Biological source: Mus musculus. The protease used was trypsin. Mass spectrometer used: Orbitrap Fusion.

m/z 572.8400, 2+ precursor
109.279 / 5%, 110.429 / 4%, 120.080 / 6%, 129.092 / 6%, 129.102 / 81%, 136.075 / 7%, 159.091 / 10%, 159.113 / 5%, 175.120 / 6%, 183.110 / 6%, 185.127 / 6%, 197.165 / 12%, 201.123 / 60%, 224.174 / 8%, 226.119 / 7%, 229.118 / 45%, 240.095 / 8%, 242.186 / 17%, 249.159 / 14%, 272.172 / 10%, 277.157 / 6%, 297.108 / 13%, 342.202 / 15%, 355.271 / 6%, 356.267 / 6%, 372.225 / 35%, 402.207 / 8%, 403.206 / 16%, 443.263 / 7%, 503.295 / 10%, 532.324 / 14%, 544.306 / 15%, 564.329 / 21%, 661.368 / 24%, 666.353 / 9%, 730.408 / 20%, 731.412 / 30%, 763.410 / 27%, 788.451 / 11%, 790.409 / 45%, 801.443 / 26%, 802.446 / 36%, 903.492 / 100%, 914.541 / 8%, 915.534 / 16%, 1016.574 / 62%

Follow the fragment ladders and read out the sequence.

The precursor, m/z 572.8400 with charge state 2+, has neutral mass 1143.665 Da.

y ions in order from the C-terminus, measured from water plus a proton (19.018):
y1 175.120: +156.102 = R
y2 272.172: +97.052 = P
y4 532.324: +260.152 = maybe F + L/I; order not shown
y5 661.368: +129.044 = E
y6 790.409: +129.041 = E
y7 903.492: +113.083 = L/I
y8 1016.574: +113.082 = L/I
Step from the last y ion to MH+: 128.10 = K

We read the b series from the N-terminus, starting from a proton (1.007):
b2 242.186: +241.179 = maybe K + L/I; order not shown
b3 355.271: +113.085 = L/I

Putting the steps together: KLLEE[gap 260.152]PR. This is not a full sequence. Mass does not tell L from I, so L stands for either.

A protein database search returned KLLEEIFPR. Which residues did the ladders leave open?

260.152: IF, 260.152 by calculation
Total: 1143.665 Da calculated, 1143.665 Da from the precursor.

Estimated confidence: 0.99
Assignments:
- 120.080: Imm-F
- 175.120: y1
- 224.174: b2-H2O
- 242.186: b2
- 272.172: y2
- 355.271: b3
- 402.207: y3-NH3
- 532.324: y4
- 564.329: precursor-NH3++
- 661.368: y5
- 790.409: y6
- 903.492: y7
- 1016.574: y8
Likely interfering peptide: DLLASVTAPQK/2 at m/z 571.82, with b2 229.118, b3 342.202, y3 372.225, y4 443.263, y5 544.306, y7 730.408, y8 801.443